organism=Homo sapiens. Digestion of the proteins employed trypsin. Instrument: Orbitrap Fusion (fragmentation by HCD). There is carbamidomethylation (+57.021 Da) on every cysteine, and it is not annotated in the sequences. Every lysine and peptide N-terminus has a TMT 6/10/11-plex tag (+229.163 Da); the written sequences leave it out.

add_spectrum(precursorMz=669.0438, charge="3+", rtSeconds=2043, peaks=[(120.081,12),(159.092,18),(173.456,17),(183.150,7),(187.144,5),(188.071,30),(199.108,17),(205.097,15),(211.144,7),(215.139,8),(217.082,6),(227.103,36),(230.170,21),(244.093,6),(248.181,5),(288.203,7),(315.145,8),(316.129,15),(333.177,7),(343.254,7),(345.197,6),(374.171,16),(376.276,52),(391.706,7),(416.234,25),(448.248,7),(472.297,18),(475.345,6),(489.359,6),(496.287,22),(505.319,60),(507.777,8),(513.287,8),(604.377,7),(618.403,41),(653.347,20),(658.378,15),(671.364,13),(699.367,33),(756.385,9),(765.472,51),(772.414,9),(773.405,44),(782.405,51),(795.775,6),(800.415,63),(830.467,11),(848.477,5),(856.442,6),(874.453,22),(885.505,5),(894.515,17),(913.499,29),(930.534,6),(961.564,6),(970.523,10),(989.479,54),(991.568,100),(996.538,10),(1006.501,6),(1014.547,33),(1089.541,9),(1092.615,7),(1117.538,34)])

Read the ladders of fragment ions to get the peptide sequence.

The precursor is at m/z 669.0438, its charge is 3+, and its neutral mass is 2004.110 Da.

Series: y; read from: C-terminus; start: water plus a proton (19.018):
y1 376.276: +357.258 = K(+229.16)
y2 505.319: +129.043 = E
y3 618.403: +113.084 = L/I
y4 765.472: +147.069 = F
y5 894.515: +129.043 = E
y6 991.568: +97.053 = P
y7 1092.615: +101.047 = T
From: last y ion; to: whole peptide (MH+); difference: 912.50 = a gap (residues unknown)

Starting from a proton (1.007), the b series reads from the N-terminus:
b1 345.197: +344.190 = D with the terminal +229.16
b2 416.234: +71.037 = A
b3 513.287: +97.053 = P
b4 699.367: +186.080 = W
b5 800.415: +101.048 = T
b6 913.499: +113.084 = L/I
b7 1014.547: +101.048 = T

The matched peptide reads DAPWTLTPEFLEK and has a calculated mass of 2004.097 Da. The mass differences alone cannot distinguish L from I.

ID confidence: strong
Explained peaks: 120.08 -> Imm-F; 159.09 -> Imm-W; 187.14 -> int. TL-CO; 199.11 -> int. TP; 215.14 -> int. TL; 227.10 -> int. PE; 230.17 -> intact tag; 345.20 -> b1; 374.17 -> int. PEF; 376.28 -> y1; 416.23 -> b2; 496.29 -> y6++; 505.32 -> y2; 513.29 -> b3; 618.40 -> y3; 699.37 -> b4; 765.47 -> y4; 782.41 -> b5-H2O; 800.42 -> b5; 885.51 -> a6; 894.52 -> y5; 913.50 -> b6; 991.57 -> y6; 996.54 -> b7-H2O; 1014.55 -> b7; 1092.62 -> y7